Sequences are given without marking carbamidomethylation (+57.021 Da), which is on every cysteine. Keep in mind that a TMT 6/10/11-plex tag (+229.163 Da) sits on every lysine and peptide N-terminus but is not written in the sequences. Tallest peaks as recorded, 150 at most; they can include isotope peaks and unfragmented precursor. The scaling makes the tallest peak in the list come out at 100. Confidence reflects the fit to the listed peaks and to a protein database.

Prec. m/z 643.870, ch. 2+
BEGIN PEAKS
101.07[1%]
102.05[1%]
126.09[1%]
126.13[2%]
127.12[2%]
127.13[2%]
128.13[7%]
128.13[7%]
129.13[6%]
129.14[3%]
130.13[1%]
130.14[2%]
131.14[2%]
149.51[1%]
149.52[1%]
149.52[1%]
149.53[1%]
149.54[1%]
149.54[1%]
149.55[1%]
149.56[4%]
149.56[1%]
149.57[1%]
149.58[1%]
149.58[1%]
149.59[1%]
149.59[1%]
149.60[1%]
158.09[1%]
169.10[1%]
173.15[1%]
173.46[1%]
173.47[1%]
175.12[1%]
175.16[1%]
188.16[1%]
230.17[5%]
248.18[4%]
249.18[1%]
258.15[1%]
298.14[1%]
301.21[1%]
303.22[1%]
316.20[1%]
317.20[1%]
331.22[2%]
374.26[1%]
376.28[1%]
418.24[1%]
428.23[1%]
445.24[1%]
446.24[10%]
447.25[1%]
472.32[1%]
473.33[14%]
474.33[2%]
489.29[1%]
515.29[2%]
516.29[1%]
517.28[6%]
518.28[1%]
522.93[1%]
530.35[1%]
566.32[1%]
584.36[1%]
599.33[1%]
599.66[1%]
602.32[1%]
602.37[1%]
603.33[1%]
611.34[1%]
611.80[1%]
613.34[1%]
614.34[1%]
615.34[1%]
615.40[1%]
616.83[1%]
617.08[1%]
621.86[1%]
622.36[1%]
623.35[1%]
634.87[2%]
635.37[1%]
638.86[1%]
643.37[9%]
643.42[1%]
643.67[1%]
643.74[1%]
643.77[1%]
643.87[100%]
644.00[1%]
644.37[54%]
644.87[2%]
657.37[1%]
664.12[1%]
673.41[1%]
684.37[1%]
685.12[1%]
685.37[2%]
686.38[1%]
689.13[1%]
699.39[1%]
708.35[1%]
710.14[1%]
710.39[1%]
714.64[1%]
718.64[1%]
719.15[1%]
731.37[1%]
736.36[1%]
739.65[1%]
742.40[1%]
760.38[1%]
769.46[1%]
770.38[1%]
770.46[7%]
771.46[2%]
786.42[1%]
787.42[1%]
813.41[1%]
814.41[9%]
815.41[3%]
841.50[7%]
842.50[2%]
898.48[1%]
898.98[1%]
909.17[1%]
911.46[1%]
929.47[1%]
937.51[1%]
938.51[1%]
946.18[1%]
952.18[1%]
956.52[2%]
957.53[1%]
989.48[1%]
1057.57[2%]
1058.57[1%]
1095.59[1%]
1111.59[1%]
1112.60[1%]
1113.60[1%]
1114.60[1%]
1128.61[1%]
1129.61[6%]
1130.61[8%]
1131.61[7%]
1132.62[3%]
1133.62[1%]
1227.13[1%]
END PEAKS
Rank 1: TDAPAEPK
Confidence: 99%
Mods: only the fixed ones
Calculated monoisotopic mass: 1285.7284 Da
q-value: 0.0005
Species: Chaetomium thermophilum
Neutral mass: 1285.725 Da
Order taken from the database: none
Annotated peaks: precursor++ (643.87), precursor++ M+1 (644.37), y2 (473.33), b2 (446.24), b6 (814.41), reporter (128.13), y5 (770.46), y6 (841.50), reporter (128.13), b3 (517.28), reporter (129.13), tag ion (230.17), reporter (129.14), b6 M+1 (815.41), reporter (130.14), reporter (131.14), y6 M+1 (842.50), precursor-H2O++ (634.87), y5 M+1 (771.46), precursor++ M+2 (644.87), y2 M+1 (474.33), b1 (331.22), b5 (685.37), y7 (956.52), reporter (127.13), reporter (126.13), reporter (127.12), y1 (376.28), a6 (786.42), b2 M+1 (447.25), precursor-H2O++ M+1 (635.37), b3 M+1 (518.28), y3 (602.37), b4 (614.34), y7 M+1 (957.53), a3 (489.29), y3-H2O (584.36), b5 M+1 (686.38), a1 (303.22), int(AP) (169.10), a6 M+1 (787.42), reporter (130.13), a5 (657.37), y4 (673.41), y7-H2O (938.51), b7 (911.46), b4 M+1 (615.34), int(PAE) (298.14), imm. E (102.05), b2-H2O (428.23)

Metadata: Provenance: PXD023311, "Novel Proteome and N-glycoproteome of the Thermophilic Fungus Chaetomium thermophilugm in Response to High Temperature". The origin of the sample is Thermochaetoides thermophila. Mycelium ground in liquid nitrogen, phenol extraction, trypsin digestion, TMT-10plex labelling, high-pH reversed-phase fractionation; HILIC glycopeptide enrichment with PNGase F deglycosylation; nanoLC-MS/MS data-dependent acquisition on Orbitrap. Sample conditions: strain: CGMCC 3.17990; material: mycelium; medium: CCM medium; time: 3 days growth; temperature: 30, 50 and 55 °C mixed in one TMT set; fraction: 5. The peptides come from proteins digested with trypsin. Instrument used: Q Exactive Plus. Fragmentation used: HCD.